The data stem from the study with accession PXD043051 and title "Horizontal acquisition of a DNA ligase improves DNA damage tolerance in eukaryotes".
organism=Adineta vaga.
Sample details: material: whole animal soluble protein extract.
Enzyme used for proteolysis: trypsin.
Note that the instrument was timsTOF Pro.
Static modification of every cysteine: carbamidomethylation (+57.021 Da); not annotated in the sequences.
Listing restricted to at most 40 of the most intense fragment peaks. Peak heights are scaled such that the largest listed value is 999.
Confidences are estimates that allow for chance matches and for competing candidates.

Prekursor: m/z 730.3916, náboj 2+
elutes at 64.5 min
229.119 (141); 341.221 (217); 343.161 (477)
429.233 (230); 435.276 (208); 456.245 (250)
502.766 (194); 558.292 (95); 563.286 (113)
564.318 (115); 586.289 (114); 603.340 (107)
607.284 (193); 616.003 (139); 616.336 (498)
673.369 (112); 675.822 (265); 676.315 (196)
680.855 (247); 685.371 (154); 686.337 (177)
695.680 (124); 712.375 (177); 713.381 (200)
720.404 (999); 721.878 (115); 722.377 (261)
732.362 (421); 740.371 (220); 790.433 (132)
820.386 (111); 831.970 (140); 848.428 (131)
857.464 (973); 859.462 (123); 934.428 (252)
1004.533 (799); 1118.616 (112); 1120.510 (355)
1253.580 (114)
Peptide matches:
  VENLFHGVEFLR [99%]
Modified residues: none; Error: +4.6 ppm; Residues whose order the peaks leave open: G7-V8, F10-R12
Peak labels:
229.119 (141) "b2"; 341.221 (217) "n/a"; 343.161 (477) "b3"
429.233 (230) "y7²⁺"; 435.276 (208) "y3"; 456.245 (250) "b4"
502.766 (194) "y8²⁺"; 558.292 (95) "n/a"; 563.286 (113) "n/a"
564.318 (115) "y4"; 586.289 (114) "b5-NH3"; 603.340 (107) "n/a"
607.284 (193) "n/a"; 616.003 (139) "n/a"; 616.336 (498) "y10²⁺"
673.369 (112) "n/a"; 675.822 (265) "n/a"; 676.315 (196) "n/a"
680.855 (247) "y11²⁺"; 685.371 (154) "n/a"; 686.337 (177) "n/a"
695.680 (124) "n/a"; 712.375 (177) "a6"; 713.381 (200) "n/a"
720.404 (999) "y6"; 721.878 (115) "p-NH3²⁺"; 722.377 (261) "n/a"
732.362 (421) "n/a"; 740.371 (220) "b6"; 790.433 (132) "n/a"
820.386 (111) "n/a"; 831.970 (140) "n/a"; 848.428 (131) "n/a"
857.464 (973) "y7"; 859.462 (123) "n/a"; 934.428 (252) "n/a"
1004.533 (799) "y8"; 1118.616 (112) "n/a"; 1120.510 (355) "n/a"
1253.580 (114) "n/a"